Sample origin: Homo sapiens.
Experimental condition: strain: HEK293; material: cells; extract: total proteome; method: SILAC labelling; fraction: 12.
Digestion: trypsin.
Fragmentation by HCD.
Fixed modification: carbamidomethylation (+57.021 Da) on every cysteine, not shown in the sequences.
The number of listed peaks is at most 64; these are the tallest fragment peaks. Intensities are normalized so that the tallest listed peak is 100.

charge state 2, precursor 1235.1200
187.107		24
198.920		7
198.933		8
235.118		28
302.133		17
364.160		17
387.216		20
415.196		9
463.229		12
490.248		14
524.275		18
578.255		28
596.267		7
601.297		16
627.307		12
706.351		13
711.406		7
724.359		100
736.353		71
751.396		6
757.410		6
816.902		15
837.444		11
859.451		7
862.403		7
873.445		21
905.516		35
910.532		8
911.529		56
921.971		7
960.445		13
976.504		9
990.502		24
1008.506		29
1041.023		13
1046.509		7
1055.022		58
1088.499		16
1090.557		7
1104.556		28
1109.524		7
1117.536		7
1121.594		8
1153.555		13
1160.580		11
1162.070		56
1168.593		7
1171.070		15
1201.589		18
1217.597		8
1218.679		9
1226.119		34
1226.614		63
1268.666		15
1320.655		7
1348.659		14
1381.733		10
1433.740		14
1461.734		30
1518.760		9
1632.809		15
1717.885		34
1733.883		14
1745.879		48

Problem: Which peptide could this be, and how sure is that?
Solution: MVRHPDSHQLFIGNLPHEVDK, probability 99%

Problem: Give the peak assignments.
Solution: 724.36 y6; 736.35 b6; 1226.61 prec-NH3²⁺; 1055.02 b18²⁺; 1162.07 b20²⁺; 1745.88 b15; 1226.12 prec-H2O²⁺; 1717.89 a15; 1461.73 b12; 1008.51 y9; 578.26 internal PHEVD; 235.12 internal HP; 1104.56 b19²⁺; 990.50 b17²⁺; 873.45 b15²⁺; 387.22 b3; 524.28 b4; 1201.59 b10; 364.16 internal PHE; 601.30 b10²⁺; 1088.50 b9; 1632.81 b14; 1268.67 y11; 816.90 b14²⁺; 490.25 y4; 1348.66 b11; 1733.88 y15; 1433.74 a12; 706.35 y6-H2O; 1153.56 b20-NH3²⁺; 960.45 b8; 627.31 y5; 463.23 internal PHEV; 837.44 y7; 1381.73 y12; 1518.76 b13; 1121.59 y10; 921.97 b16²⁺; 1046.51 b18-NH3²⁺; 1320.66 a11

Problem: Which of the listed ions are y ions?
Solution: y4, y5, y6, y7, y9, y10, y11, y12 and y15.

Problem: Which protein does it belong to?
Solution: Ras GTPase-activating protein-binding protein 1 (G3BP1, Q13283), residues 333 to 353.

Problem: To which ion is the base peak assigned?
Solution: The m/z 724.359 peak is y6, meaning the last 6 residues (PHEVDK), charge 1+.

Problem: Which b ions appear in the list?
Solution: b3, b4, b6, b8, b9, b10, b11, b12, b13, b14, b15, b16, b17, b18, b19 and b20.